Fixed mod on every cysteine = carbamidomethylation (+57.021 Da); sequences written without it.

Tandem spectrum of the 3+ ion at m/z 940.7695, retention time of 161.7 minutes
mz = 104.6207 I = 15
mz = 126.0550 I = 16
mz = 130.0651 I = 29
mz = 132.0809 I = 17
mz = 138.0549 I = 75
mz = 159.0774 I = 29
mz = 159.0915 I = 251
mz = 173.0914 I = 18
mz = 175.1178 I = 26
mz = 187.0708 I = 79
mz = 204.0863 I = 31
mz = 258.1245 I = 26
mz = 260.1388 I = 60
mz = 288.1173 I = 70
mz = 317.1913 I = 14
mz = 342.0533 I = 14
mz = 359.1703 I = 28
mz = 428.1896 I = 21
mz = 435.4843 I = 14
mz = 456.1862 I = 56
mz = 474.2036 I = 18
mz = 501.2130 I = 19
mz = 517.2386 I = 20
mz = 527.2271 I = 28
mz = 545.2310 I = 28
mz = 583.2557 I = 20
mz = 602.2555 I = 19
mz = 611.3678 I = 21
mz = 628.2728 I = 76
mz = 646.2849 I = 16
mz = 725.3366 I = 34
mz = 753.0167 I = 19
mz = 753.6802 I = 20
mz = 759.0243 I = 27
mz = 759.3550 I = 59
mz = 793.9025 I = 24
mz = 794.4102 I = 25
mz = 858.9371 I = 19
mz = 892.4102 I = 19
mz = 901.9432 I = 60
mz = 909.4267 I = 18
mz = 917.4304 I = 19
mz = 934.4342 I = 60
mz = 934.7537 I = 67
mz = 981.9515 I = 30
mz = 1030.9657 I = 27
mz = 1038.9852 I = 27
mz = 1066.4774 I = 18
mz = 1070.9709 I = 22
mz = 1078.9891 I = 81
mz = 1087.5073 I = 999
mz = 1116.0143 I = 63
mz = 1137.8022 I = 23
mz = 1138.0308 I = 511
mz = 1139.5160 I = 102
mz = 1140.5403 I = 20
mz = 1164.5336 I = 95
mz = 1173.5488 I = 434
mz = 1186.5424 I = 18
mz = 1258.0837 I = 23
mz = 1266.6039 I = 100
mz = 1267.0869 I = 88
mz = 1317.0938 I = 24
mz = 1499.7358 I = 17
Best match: GETWATPNCSEATCEGNNVISLRPR as its M+1 isotope (0.90)
PTMs: only the fixed ones | Theoretical neutral mass: 2818.2763 Da | Intensity explained: 78% | Protein's organism: Homo sapiens | Observed mass: 2819.287 Da (M+1 peak)
Assigned peaks:
  175.1178 y1
  793.9025 y14^2
  901.9432 y16^2
  981.9515 y17^2
  1038.9852 y18^2
  1087.5073 y19^2
  1138.0308 y20^2
  1173.5488 y21^2
  1266.6039 y22^2
  1317.0938 y23^2
  187.0708 b2
  288.1173 b3
  474.2036 b4
  545.2310 b5
  646.2849 b6
  611.3678 y5-NH3
  1078.9891 y19-NH3^2
  1164.5336 y21-H2O^2
  1258.0837 y22-NH3^2
  456.1862 b4-H2O
  527.2271 b5-H2O
  628.2728 b6-H2O
  725.3366 b7-H2O
  159.0774 a2
  517.2386 a5
  934.4342 prec-H2O^3
  934.7537 prec-NH3^3
  173.0914 internal AT
  258.1245 internal WA
  359.1703 internal TWA
  159.0915 W immonium
  794.4102 y14^2 iso1

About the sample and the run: Biological source: Homo sapiens. Sample conditions: fraction: 04. Proteins were subjected to digestion with trypsin. Dissociation method: HCD.